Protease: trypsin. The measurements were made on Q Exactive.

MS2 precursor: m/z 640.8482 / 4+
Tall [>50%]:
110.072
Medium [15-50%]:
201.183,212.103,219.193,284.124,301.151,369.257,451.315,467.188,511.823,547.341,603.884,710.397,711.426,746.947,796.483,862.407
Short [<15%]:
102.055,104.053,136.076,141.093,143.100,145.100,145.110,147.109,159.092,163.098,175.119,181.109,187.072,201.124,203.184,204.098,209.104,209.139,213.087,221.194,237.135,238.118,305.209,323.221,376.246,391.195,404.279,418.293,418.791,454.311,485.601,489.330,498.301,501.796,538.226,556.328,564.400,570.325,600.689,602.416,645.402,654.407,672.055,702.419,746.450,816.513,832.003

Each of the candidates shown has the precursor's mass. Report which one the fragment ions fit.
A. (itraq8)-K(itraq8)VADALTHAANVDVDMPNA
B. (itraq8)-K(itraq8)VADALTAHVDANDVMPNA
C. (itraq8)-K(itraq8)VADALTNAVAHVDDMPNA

Option C. Matches among the b and y ions: 12 for A, 10 for B and 16 for C.

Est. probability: 99%
Peak annotations:
| m/z | ion |
|---|---|
| 104.053 | imm(M) |
| 110.072 | imm(H) |
| 181.109 | AH-CO internal |
| 187.072 | y2-NH3 |
| 204.098 | y2 |
| 209.104 | AH internal |
| 209.139 | HV-CO internal |
| 212.103 | PN internal |
| 237.135 | HV internal |
| 284.124 | y3-NH3 |
| 301.151 | y3 |
| 305.209 | tag ion |
| 369.257 | b1++ |
| 418.791 | b2++ |
| 454.311 | b3++ |
| 467.188 | HVDD internal |
| 511.823 | b4++ |
| 547.341 | b5++ |
| 600.689 | b12+++ |
| 603.884 | b6++ |
| 645.402 | b7-H2O++ |
| 654.407 | b7++ |
| 672.055 | b14+++ |
| 702.419 | b8-H2O++ |
| 710.397 | b15+++ |
| 711.426 | b8++ |
| 746.947 | b9++ |
| 796.483 | b10++ |
| 832.003 | b11++ |